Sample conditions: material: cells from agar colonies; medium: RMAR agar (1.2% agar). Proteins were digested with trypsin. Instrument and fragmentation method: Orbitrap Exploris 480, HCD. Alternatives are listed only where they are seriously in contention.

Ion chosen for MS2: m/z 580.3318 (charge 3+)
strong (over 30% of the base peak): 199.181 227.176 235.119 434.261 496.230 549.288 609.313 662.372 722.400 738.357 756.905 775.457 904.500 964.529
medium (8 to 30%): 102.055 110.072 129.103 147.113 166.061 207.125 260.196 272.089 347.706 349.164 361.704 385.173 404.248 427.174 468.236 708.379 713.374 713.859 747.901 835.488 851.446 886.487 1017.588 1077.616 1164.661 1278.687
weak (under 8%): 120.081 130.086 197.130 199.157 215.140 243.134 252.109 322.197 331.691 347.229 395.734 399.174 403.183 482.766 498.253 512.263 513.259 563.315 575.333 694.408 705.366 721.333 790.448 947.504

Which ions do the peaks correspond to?
y1 +K (147.11); y2 +I (260.20); y3 +S (347.23); y4 +S (434.26); y5 +D (549.29); y6 +I (662.37); y6²⁺ (331.69); y7 +L (775.46); y8 +E (904.50); y9 +I (1017.59); y10 +F (1164.66); y11 +N (1278.69); y12²⁺ +H (708.38); y13²⁺ +P (756.91); b2 +IL (227.18); b5 +PHN (575.33); b6 +F (722.40); b6²⁺ (361.70); b7 +I (835.49); b8 +E (964.53); b8²⁺ (482.77); b9 +L (1077.62); y1-H2O (129.10); y1-NH3 (130.09); y8-H2O (886.49); y13-H2O²⁺ (747.90); b6-NH3 (705.37); b8-NH3 (947.50); a2 (199.18); a6 (694.41); internal PH-CO (207.13); internal IE-CO (215.14); internal PH (235.12); internal IE (243.13); internal HN (252.11); internal PHN (349.16); internal IDSS (403.18); internal PHNF (496.23); internal HNFI (512.26); internal PHNFI (609.31); internal PHNFIE (738.36); immonium E (102.06); immonium H (110.07); immonium F (120.08)

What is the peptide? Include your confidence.
ILPHNFIELIDSSIK
Assignment confidence: high
Alternative assignments: none close